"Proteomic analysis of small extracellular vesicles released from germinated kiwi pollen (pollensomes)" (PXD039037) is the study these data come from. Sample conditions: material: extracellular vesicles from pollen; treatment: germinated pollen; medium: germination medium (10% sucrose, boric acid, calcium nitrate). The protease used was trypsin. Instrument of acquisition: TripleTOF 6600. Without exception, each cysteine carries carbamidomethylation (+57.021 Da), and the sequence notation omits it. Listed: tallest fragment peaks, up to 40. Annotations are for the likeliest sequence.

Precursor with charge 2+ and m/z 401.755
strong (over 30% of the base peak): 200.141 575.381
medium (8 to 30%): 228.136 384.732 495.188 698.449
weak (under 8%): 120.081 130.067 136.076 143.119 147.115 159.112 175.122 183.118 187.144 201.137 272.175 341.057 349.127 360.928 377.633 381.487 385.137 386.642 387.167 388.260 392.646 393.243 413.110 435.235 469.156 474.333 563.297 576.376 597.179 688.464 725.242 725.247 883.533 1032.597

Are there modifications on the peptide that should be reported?
No.

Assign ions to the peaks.
147.12: y1+ +K
474.33: y4+ +TLL
575.38: y5+ +T
688.46: y6+ +I
228.14: b2+ +NI
200.14: a2+
393.24: precursor-NH3++

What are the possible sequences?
{"NITTLLK": 0.90, "NLTTILK": 0.05}
Mass alone cannot separate the I and L versions.

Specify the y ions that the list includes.
y1, y4, y5 and y6.

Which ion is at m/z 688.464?
m/z 688.464 is due to y6+, that is, the last 6 residues (ITTLLK), charge 1+.